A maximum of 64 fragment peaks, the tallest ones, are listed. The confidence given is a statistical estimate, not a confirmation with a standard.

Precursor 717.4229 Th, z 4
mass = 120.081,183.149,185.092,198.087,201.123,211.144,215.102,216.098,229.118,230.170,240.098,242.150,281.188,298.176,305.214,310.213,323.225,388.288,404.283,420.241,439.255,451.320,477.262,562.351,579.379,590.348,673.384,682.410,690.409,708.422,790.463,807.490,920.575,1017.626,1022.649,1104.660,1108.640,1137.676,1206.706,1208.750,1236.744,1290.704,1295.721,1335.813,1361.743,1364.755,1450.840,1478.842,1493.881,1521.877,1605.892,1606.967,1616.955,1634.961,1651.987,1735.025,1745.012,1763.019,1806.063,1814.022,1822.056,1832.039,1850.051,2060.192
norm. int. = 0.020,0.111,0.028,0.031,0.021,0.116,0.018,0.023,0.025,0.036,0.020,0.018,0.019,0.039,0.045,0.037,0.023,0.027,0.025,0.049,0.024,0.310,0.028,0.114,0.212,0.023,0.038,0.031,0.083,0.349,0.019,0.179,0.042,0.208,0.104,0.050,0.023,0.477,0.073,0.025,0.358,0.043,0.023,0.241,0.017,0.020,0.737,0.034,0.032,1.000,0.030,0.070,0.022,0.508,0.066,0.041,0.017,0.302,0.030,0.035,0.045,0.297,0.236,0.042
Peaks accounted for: 451.32 is y1; 579.38 is y2; 708.42 is y3; 807.49 is y4; 920.58 is y5; 1017.63 is y6; 1104.66 is y7; 420.24 is b1; 477.26 is b2; 590.35 is b3; 1022.65 is b4; 1137.68 is b5; 1236.74 is b6; 1335.81 is b7; 1450.84 is b8; 1521.88 is b9; 1634.96 is b10; 1763.02 is b11; 1850.05 is b12; 2060.19 is b14; 690.41 is y3-H2O; 790.46 is y4-NH3; 1616.96 is b10-H2O; 1745.01 is b11-H2O; 1832.04 is b12-H2O; 562.35 is a3; 1208.75 is a6; 1493.88 is a9; 1606.97 is a10; 1735.03 is a11; 1822.06 is a12; 183.15 is PL-CO internal; 185.09 is SP internal; 198.09 is QS-H2O internal; 201.12 is VE-CO internal; 211.14 is PL internal; 215.10 is DV internal; 216.10 is QS internal; 229.12 is VE internal; 242.15 is LQ internal; 298.18 is SPL internal; 310.21 is PLV internal; 439.26 is PLVE internal; 305.21 is tag ion
First choice: [TMTpro]-DGLK[TMTpro]DVVDALQSPLVEQK[TMTpro], very high, 99%
PTMs: a TMTpro tag on the N-terminus, a TMTpro tag on K4 and a TMTpro tag on K18
Explained intensity: 91%
Order not shown by the fragments: none

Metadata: Origin (species): Rattus norvegicus. The sample: material: hippocampus; time: young adult (8 weeks old at start); tmt mix: ethanol gavage and water gavage rats; fraction: 7. The peptides result from digestion with trypsin. Which instrument? Q Exactive HF.